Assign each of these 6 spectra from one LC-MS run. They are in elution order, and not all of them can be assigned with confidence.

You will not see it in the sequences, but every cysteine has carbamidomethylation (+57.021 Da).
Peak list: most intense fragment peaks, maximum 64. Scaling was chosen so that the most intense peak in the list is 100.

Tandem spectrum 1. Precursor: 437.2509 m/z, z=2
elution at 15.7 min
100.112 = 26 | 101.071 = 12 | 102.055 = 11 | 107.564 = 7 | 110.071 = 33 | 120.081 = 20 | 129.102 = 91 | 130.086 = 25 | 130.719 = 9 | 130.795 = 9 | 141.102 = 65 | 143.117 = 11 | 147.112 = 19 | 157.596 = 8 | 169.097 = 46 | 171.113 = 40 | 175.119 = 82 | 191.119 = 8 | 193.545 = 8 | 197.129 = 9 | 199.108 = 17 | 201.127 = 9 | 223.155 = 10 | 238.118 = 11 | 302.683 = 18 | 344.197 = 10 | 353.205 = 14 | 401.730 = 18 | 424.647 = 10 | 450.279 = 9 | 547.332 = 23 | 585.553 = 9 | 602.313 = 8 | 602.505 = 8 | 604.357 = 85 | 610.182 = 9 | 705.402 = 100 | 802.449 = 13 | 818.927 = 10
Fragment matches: immonium F (120.081); a2 (141.102); b2 (169.097); int PT-CO (171.113); y1 (175.119); int PT (199.108); y5^2 (302.683); y6-H2O^2 (344.197); y6^2 (353.205); y7^2 (401.730); y3 (450.279); y4 (547.332); y5 (604.357); y6 (705.402); y7 (802.449)
First choice: APTGPFKR
Probability: 0.99
Monoisotopic mass: 872.4868 Da | Bond coverage: 6 of 7 | Protein match: Tropomodulin-1 (Tmod1, P49813) | Residues the ladder does not order: F6-K7

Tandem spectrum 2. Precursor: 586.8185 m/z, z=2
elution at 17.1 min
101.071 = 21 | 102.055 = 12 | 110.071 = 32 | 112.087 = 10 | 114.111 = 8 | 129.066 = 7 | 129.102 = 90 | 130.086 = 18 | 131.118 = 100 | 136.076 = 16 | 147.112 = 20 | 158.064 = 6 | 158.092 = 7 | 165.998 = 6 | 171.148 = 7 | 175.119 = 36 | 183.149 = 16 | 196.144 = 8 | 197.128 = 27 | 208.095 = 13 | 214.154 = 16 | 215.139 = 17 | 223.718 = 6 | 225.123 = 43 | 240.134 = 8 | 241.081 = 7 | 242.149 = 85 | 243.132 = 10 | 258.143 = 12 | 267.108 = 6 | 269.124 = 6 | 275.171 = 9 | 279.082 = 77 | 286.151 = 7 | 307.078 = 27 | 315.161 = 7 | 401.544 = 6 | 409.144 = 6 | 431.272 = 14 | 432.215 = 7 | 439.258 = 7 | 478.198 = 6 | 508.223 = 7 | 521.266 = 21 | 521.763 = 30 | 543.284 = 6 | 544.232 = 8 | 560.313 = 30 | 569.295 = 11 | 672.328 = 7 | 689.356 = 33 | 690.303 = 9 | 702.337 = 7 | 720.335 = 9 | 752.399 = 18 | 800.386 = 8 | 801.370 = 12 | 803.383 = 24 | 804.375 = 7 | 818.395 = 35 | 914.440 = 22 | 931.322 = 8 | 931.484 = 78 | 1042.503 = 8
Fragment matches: immonium Q (101.071); immonium E (102.055); immonium R-NH3 (112.087); y1-H2O (129.102); y1-NH3 (130.086); y1 (147.112); a2 (214.154); int LE-CO (215.139); b2-NH3 (225.123); b2 (242.149); int LE (243.132); y2-NH3 (258.143); y2 (275.171); int ER (286.151); y3 (431.272); y8-H2O^2 (521.266); y8-NH3^2 (521.763); y4-NH3 (543.284); int EEER (544.232); y4 (560.313); y5-NH3 (672.328); y5 (689.356); y6-H2O (800.386); y6-NH3 (801.370); y6 (818.395); y7 (931.484)
First choice: LQLEEERQK
Probability: 0.99
Monoisotopic mass: 1171.6197 Da | Bond coverage: 7 of 8 | Protein match: Leucine-rich repeat flightless-interacting protein 2 (Lrrfip2, Q91WK0) | Residues the ladder does not order: L1-Q2

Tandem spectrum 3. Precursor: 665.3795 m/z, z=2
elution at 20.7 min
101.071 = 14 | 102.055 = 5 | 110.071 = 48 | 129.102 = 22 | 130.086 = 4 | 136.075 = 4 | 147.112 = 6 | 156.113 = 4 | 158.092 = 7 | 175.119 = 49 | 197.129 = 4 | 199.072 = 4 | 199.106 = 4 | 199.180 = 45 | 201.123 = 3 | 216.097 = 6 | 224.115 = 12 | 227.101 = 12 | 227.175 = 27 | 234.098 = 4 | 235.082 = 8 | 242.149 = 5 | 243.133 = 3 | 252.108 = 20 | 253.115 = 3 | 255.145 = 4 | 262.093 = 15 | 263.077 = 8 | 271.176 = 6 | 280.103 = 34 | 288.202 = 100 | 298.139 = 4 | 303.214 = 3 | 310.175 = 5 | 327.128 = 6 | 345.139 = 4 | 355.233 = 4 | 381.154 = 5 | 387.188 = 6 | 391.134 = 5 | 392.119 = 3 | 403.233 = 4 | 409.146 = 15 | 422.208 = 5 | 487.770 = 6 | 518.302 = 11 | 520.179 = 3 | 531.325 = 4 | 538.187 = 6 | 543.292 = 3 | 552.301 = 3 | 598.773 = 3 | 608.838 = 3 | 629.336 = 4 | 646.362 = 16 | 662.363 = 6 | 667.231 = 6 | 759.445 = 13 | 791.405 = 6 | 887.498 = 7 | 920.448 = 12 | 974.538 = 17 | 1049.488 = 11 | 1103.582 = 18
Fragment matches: immonium Q (101.071); immonium E (102.055); y1-NH3 (158.092); y1 (175.119); a2 (199.180); b2 (227.175); y2 (303.214); int ESQ-H2O (327.128); int ESQ (345.139); y8^2 (487.770); y4 (518.302); y9-H2O^2 (543.292); y9^2 (552.301); y10^2 (608.838); y5-NH3 (629.336); y5 (646.362); y6 (759.445); y7 (887.498); y8 (974.538); y9 (1103.582)
First choice: LLESQLQSQKR
Probability: 0.99
Monoisotopic mass: 1328.7412 Da | Bond coverage: 9 of 10 | Protein match: Unconventional myosin-Va (Myo5a, Q99104) | Residues the ladder does not order: S8-Q9

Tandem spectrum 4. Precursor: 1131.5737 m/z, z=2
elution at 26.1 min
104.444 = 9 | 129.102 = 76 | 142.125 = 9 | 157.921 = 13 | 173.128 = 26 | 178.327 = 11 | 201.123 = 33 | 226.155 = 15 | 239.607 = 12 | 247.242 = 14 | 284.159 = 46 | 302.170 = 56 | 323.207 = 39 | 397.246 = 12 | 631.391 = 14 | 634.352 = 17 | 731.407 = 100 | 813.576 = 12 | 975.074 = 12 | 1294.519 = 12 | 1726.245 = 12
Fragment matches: y1-H2O (129.102); a2 (173.128); b2 (201.123); int PK (226.155); b3-H2O (284.159); b3 (302.170); int PPK (323.207); b4-H2O (397.246); y5 (634.352); y6 (731.407)
First choice: TVTIKEDQVM(ox)QQNPPKFDK
Probability: 0.60
Not ruled out: other (0.40)

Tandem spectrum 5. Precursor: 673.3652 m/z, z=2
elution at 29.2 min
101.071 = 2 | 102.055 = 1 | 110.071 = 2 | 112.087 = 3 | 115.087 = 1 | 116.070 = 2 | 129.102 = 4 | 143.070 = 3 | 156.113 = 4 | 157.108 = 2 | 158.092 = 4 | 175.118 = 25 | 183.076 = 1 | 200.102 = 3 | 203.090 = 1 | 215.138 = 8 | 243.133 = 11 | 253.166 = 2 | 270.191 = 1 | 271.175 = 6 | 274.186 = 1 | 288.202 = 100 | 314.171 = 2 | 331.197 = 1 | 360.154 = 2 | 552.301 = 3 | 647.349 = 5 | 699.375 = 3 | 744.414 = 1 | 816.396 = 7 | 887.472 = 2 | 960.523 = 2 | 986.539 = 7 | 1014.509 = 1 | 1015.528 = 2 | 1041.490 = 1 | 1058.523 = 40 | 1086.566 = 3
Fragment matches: immonium Q (101.071); immonium E (102.055); immonium R-NH3 (112.087); y1-H2O (157.108); y1-NH3 (158.092); y1 (175.118); int AQ (200.102); a2 (215.138); b2 (243.133); y2-H2O (270.191); y2-NH3 (271.175); y2 (288.202); b3 (314.171); int PFD (360.154); y9^2 (552.301); y5 (647.349); b6 (699.375); y7-NH3 (887.472); y8-NH3 (1015.528); b9-NH3 (1041.490); b9 (1058.523); y9-NH3 (1086.566)
First choice: LEAQTRPFDIR
Probability: 0.99
Monoisotopic mass: 1344.7150 Da | Bond coverage: 5 of 10 | Protein match: Myosin-6 (Myh6, Q02566) | Residues the ladder does not order: L1-E2, Q4-R6, P7-D9

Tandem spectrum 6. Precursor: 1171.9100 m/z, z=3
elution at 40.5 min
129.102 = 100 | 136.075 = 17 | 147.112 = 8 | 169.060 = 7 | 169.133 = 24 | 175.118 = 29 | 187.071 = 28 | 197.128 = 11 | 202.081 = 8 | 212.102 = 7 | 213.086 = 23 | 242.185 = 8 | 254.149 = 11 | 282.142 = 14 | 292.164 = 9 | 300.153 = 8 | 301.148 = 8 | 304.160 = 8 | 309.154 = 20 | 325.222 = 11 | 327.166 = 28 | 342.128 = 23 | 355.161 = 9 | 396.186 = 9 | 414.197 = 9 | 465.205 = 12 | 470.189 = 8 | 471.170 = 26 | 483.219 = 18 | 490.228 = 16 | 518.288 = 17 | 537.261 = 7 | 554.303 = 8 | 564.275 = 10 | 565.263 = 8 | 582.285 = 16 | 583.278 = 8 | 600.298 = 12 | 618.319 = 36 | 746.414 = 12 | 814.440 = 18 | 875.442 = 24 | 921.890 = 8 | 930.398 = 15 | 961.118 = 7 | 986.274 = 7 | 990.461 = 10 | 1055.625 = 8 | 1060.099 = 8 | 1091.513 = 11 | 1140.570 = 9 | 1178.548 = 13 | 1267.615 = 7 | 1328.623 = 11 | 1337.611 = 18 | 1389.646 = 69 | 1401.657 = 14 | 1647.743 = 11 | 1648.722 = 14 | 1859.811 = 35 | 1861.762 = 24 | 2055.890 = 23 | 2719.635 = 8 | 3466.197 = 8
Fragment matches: immonium Y (136.075); b2-H2O (169.060); int PV-CO (169.133); y1 (175.118); b2 (187.071); int PV (197.128); int NS (202.081); int PN (212.102); int PD (213.086); int IK (242.185); b3-H2O (282.142); int YK (292.164); b3 (300.153); int NSV (301.148); y2 (304.160); int PTQ-H2O (309.154); int KPV (325.222); int PTQ (327.166); int PDE (342.128); b4-H2O (396.186); b4 (414.197); int EEPN (470.189); int PDEE (471.170); b5-H2O (483.219); int PTQY (490.228); y4 (518.288); y9-H2O^2 (537.261); b6-H2O (582.285); b6-NH3 (583.278); b6 (600.298); int PTQYK (618.319); y7 (875.442); y16-NH3^2 (921.890); y16^2 (930.398); y8 (990.461); y9 (1091.513); y10 (1178.548); y23-NH3^2 (1328.623); y12 (1389.646); y14 (1647.743); y16 (1859.811); y18 (2055.890)
First choice: EGLNSVIKPTQYKPVPDEEPNSTDVEETLER
Probability: 0.90
Monoisotopic mass: 3512.7159 Da | Bond coverage: 15 of 30 | Protein match: Tropomodulin-1 (Tmod1, P49813) | Residues the ladder does not order: E1-G2, S5-V6, I7-K13, P14-V15, P16-D17, P20-N21, V25-E27, T28-L29

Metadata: Material from Mus musculus was analysed. Lysates immunoprecipitated with anti-NLRC5 or rabbit IgG on protein A/G magnetic beads, SDS-PAGE, digestion; nanoLC C18 60 min gradient on Easy nLC 1200, data-dependent acquisition on Q Exactive HF. Digestion enzyme: trypsin. These are HCD spectra acquired on Q Exactive HF.